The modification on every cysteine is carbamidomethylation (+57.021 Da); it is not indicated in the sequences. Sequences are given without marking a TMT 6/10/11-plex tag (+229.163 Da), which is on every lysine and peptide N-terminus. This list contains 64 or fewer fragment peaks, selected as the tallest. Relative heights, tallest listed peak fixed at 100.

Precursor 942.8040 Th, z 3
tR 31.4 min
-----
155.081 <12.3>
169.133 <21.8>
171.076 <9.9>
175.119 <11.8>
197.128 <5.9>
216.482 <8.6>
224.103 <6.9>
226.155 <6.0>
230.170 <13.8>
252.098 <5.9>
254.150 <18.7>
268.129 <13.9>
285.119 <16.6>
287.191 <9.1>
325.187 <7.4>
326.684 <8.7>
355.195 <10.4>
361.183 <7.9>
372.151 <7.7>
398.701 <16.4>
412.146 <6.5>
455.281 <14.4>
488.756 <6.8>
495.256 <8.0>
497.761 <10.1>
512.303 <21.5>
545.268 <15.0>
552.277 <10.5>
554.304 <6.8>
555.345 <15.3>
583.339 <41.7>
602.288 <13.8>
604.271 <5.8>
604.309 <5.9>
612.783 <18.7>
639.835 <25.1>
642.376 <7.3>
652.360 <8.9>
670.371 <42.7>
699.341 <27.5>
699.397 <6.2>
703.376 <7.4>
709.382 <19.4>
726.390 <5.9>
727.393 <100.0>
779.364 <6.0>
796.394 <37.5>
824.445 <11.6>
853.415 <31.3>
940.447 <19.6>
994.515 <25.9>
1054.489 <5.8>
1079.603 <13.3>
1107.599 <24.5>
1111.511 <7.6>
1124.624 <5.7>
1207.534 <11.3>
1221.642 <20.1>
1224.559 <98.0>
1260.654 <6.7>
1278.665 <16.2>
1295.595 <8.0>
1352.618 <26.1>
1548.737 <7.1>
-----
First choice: GPAGASGPP(+15.99)GLNGPVGAP(+15.99)GNSGPPGPSGER
Reliability: favoured, 75%
Not ruled out: nothing close
Identified fragments: 155.081 int(GP), 169.133 int(PV-CO), 171.076 int(P(+15.99)G), 175.119 y1, 197.128 int(PV), 230.170 tag ion, 254.150 int(GPV), 268.129 int(GPP(+15.99)), 285.119 int(P(+15.99)GN), 287.191 b1, 325.187 int(PVGA), 361.183 y3, 372.151 int(P(+15.99)GNS), 398.701 y8++, 455.281 b3, 495.256 int(PP(+15.99)GLN), 512.303 b4, 545.268 y5, 552.277 int(PP(+15.99)GLNG), 555.345 a5, 583.339 b5, 602.288 y6, 604.271 y13-NH3++, 612.783 y13++, 642.376 a6, 652.360 b6-H2O, 670.371 b6, 699.341 y7, 699.397 a7, 709.382 b7-H2O, 727.393 b7, 779.364 y8-NH3, 796.394 y8, 824.445 b8, 853.415 y9, 940.447 y10, 994.515 b10, 1054.489 y11, 1079.603 a11, 1107.599 b11, 1111.511 y12, 1207.534 y13-NH3, 1221.642 b12, 1224.559 y13, 1260.654 b13-H2O, 1278.665 b13, 1295.595 y14, 1352.618 y15, 1548.737 y17

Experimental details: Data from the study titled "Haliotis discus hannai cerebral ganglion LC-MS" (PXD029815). Sample from Haliotis discus hannai. Sample conditions: run type: fraction series; material: cerebral ganglion; time of day: 00:00 (group D) and 12:00 (group L) mixed in TMT set. The proteins underwent trypsin digestion. Acquisition details: instrument LTQ FT, fragmentation HCD.